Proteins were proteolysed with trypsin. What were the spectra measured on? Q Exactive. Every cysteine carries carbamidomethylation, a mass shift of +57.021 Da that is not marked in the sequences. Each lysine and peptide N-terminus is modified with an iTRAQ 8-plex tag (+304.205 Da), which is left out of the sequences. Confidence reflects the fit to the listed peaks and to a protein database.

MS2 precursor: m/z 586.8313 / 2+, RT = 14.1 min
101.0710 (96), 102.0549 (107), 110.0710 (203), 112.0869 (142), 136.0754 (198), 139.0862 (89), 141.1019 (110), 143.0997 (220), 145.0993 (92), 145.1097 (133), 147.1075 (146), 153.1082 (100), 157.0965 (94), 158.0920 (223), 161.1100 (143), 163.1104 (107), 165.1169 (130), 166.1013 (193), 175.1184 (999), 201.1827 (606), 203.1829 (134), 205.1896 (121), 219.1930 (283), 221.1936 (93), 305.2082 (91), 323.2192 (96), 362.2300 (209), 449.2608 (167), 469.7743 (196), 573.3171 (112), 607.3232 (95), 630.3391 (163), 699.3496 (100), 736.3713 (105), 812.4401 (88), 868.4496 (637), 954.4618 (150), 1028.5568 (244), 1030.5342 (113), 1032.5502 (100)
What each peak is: [(112.09, "immonium R-NH3"), (136.08, "immonium Y"), (158.09, "y1-NH3"), (175.12, "y1"), (305.21, "tag ion"), (362.23, "b1"), (449.26, "b2"), (699.35, "b4"), (812.44, "b5")]
Proposed peptide: GSYSLSVR - very high
Formula: C44[13C]7H85N14[15N]O16 | Measured neutral mass: 1171.648 Da